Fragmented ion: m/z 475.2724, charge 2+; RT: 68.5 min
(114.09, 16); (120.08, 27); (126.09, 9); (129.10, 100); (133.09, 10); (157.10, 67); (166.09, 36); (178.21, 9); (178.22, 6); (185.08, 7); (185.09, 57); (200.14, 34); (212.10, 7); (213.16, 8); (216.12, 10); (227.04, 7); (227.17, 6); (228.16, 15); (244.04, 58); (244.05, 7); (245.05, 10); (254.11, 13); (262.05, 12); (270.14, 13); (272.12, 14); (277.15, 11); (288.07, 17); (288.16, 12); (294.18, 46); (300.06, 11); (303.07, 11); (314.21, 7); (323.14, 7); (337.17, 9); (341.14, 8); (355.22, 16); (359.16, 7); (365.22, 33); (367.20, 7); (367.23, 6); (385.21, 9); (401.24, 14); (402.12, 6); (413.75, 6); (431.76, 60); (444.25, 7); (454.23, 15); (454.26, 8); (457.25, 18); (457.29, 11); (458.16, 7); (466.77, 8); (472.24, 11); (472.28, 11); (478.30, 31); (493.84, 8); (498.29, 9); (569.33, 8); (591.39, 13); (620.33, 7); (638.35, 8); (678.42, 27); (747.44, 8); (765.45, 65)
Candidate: SPSSLLAKF
ID confidence: 0.99
PTMs: none | Theoretical neutral mass: 948.5280 Da | Precursor error: +2.3 ppm | Bond coverage: 8 of 8 | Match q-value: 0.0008 | Source protein: Transmembrane protein 94 (TMEM94, Q12767) | Protein's organism: Homo sapiens | Measured neutral mass: 948.530 Da
Peak labels:
157.10 a2
765.45 y7
431.76 y8(2+)
185.09 b2
294.18 y2
166.09 y1
200.14 internal AK
365.22 y3
478.30 y4
678.42 y6
120.08 immonium F
454.23 b5-H2O
272.12 b3
401.24 internal SSLL
254.11 b3-H2O
591.39 y5
270.14 internal SSL-H2O
288.16 internal SSL
277.15 y2-NH3
472.24 b5
385.21 internal PSSL
498.29 internal PSSLL
341.14 b4-H2O
569.33 internal PSSLLA
638.35 b7-H2O
747.44 y7-H2O
444.25 a5
359.16 b4
314.21 internal SLL
227.17 internal LL

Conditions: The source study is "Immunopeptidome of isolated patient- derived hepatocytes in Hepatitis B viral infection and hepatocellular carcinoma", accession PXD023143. The sample was prepared from Homo sapiens. Experimental condition: extract: HLA-I bound peptides (immunoprecipitation). The peptides went into the measurement without being digested by a protease. Data were collected with HCD fragmentation on Orbitrap Fusion Lumos.